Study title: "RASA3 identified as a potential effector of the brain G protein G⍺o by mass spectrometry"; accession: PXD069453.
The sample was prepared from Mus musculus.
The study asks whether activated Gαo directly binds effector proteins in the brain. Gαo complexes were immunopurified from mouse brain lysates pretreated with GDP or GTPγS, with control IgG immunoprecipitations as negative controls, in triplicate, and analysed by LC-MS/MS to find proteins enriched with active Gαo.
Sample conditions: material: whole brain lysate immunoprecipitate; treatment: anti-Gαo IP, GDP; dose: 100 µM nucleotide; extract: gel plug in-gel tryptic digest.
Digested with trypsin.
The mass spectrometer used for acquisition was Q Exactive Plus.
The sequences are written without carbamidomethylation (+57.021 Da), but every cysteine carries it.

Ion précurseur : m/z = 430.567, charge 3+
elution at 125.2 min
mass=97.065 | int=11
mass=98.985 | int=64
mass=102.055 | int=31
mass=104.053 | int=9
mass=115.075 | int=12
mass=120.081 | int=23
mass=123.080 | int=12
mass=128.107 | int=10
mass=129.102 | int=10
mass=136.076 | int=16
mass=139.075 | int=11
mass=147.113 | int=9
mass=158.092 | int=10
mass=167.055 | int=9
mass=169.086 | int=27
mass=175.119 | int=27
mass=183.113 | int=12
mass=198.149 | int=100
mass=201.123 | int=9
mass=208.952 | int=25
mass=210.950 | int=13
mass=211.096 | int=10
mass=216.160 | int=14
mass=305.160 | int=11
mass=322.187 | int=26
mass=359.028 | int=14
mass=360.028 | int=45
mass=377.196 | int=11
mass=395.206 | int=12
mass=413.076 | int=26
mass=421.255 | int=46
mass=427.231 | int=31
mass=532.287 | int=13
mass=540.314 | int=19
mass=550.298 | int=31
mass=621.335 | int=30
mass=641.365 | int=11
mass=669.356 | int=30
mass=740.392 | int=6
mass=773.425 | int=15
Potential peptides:
- [+42.0106]-IRDLEAEVFR - 80%
- something else - 20%
Precursor neutral mass: 1288.679 Da
Peak annotations: y1 +R = 175.119, y2 +F = 322.187, y3 +V = 421.255, y4 +E = 550.298, y5 +A = 621.335, b3 +[+42.0106]-IRD = 427.231, b4 +L = 540.314, b5 +E = 669.356, b6 +A = 740.392, y1-NH3 = 158.092, y2-NH3 = 305.160, y4-H2O = 532.287, a1 = 128.107, a5 = 641.365, E immonium = 102.055, F immonium = 120.081